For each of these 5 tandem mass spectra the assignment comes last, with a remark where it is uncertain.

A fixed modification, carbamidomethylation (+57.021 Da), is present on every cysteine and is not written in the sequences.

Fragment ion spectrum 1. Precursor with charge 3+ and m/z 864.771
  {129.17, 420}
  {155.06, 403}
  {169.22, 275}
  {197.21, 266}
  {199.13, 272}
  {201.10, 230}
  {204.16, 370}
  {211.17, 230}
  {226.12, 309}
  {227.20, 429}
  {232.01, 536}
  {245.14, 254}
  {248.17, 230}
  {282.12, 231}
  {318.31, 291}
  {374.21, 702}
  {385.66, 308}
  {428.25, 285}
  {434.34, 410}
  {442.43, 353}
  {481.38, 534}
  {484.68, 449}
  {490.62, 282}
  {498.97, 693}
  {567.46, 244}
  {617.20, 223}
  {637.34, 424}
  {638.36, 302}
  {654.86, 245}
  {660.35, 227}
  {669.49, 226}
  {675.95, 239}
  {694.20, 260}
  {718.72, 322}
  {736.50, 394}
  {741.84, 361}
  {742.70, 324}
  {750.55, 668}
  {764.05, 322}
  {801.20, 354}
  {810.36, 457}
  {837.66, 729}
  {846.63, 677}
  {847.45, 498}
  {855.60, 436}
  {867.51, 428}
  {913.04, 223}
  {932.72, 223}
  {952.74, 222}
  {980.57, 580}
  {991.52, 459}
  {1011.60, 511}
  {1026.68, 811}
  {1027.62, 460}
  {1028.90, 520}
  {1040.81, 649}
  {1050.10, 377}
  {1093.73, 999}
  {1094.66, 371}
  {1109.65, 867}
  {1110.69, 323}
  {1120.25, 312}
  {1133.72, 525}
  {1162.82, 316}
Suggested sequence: THLRDMIILPEM(ox)VGSM(ox)VGVYNGK
Posterior probability: 0.90
Other contenders: THLRDM(ox)IILPEM(ox)VGSMVGVYNGK (0.10)
Too few site-determining ions to place the modification firmly.
Ion assignments (best match): 129.17 is y1-H2O; 204.16 is y2; 211.17 is a2; 318.31 is y3; 434.34 is b7++; 481.38 is y4; 637.34 is y6 or y12++; 660.35 is b11++; 736.50 is y7; 750.55 is y14++; 855.60 is b15++; 867.51 is b7; 980.57 is b8; 1093.73 is b9; 1094.66 is b9 isotope

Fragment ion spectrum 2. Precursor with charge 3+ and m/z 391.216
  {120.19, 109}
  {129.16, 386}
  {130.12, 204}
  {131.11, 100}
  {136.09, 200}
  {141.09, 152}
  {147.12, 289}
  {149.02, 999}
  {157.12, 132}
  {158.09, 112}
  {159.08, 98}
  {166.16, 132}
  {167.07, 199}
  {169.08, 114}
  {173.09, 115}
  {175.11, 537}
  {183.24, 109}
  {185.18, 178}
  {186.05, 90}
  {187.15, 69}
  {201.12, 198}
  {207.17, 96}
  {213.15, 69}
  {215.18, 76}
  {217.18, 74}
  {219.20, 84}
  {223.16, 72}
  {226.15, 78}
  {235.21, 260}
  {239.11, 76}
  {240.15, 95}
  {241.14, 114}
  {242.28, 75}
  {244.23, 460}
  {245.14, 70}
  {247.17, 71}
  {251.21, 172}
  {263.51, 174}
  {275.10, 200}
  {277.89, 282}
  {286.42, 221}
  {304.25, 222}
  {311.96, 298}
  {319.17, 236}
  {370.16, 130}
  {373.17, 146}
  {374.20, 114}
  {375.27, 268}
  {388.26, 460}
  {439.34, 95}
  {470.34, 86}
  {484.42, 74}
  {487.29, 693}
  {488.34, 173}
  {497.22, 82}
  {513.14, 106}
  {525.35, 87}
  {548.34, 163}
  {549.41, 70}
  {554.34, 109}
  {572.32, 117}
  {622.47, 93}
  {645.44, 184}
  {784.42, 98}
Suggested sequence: (ac)-HNIM(ox)MVKLK
Posterior probability: 0.75
Other contenders: IHHPSLPASGR (0.10); (ac)-HNIMM(ox)VKLK (0.10)
Ion assignments (best match): 129.16 is y1-H2O; 147.12 is y1; 244.23 is y4++; 277.89 is b4++; 388.26 is y3; 487.29 is y4; 488.34 is y4 isotope; 554.34 is b4; 784.42 is b6

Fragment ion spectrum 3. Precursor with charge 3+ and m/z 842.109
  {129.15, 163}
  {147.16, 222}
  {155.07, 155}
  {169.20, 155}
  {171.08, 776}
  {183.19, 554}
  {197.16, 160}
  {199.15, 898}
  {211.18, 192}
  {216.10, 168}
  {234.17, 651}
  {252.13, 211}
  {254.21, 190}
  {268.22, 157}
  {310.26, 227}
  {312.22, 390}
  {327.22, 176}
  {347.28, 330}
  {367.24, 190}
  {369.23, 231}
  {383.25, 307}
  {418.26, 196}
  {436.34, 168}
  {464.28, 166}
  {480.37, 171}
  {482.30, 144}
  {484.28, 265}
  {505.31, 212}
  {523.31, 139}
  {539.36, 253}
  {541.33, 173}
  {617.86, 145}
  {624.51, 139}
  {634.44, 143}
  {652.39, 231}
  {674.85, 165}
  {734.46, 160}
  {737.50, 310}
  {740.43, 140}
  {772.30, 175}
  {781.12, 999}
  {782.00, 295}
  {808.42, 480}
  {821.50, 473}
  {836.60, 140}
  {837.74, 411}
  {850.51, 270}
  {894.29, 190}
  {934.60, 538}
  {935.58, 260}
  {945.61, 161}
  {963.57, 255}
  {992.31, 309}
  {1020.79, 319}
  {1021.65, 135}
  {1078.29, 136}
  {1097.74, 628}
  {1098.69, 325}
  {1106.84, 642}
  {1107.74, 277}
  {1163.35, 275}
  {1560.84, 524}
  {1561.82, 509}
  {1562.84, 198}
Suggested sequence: (pyro)-QKYLSLQQMQELSNILNLSYK
Posterior probability: 0.90
Ion assignments: 129.15 is y1-H2O; 147.16 is y1; 199.15 is y3++; 310.26 is y2; 369.23 is y6++; 624.51 is y5; 737.50 is y6; 781.12 is b13++; 837.74 is b14++; 850.51 is y7; 1560.84 is b13; 1561.82 is b13 isotope

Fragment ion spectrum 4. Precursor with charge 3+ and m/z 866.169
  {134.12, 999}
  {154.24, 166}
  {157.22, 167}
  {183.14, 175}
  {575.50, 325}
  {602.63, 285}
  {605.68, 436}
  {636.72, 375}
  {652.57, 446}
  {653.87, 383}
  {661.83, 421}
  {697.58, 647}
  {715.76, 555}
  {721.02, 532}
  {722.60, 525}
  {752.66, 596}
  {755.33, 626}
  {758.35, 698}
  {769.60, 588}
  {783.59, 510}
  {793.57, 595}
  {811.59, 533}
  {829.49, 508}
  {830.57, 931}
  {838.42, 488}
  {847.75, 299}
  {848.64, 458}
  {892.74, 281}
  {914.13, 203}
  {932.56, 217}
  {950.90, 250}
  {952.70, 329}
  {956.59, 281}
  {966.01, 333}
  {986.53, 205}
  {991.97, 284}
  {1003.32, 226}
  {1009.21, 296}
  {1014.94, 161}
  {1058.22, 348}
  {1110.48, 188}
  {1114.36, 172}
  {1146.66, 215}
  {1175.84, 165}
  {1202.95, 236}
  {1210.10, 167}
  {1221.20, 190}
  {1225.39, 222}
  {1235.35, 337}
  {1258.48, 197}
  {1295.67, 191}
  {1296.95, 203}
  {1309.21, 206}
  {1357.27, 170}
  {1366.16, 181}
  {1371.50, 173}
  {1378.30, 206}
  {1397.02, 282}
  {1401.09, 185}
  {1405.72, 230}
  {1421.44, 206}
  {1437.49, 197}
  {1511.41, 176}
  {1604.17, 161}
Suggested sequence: (ac)-ASPAASSVRPPRPKKEPQTLVIPK
Posterior probability: 0.85
Ion assignments: 183.14 is b2-H2O; 661.83 is y17+++; 991.97 is y17++; 1014.94 is b19++

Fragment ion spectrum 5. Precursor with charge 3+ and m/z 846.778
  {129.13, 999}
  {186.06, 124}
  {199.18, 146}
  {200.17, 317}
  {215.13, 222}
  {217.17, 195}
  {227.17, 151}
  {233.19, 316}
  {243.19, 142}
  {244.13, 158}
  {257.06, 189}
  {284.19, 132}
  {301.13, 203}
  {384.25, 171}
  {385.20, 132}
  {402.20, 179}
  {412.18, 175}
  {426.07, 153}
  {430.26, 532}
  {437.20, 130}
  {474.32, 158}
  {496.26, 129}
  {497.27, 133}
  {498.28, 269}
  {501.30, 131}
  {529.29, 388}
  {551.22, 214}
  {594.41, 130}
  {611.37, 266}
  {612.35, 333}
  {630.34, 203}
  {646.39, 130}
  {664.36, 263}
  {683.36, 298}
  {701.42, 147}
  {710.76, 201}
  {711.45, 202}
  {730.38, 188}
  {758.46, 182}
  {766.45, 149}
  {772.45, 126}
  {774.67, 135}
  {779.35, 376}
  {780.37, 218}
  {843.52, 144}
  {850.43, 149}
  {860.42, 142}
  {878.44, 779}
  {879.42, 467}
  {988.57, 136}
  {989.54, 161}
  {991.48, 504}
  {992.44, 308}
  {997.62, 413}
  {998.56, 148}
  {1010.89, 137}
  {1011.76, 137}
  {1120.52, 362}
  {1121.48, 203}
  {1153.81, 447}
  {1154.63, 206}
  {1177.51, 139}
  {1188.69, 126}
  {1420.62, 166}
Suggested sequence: QYEVLNGITVSITERAGYGGSVPK
Posterior probability: 0.65
Ion assignments: 129.13 is y1-H2O; 227.17 is y2-NH3; 244.13 is y2; 412.18 is y4-H2O; 430.26 is y4; 496.26 is y10++; 611.37 is y12++; 711.45 is y14++; 730.38 is b6-NH3; 774.67 is b14++; 843.52 is b15-H2O++; 991.48 is y10; 992.44 is y10 isotope; 1120.52 is y11; 1121.48 is y11 isotope

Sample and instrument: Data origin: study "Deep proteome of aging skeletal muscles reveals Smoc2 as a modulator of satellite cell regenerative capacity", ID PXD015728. The specimen is from Homo sapiens. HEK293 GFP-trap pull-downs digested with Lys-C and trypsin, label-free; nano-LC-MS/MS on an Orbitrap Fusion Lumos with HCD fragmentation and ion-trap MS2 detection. Proteins were cut into peptides with trypsin. Measured on Orbitrap Fusion Lumos. Fragments were measured at unit resolution, so match them within 0.5 m/z.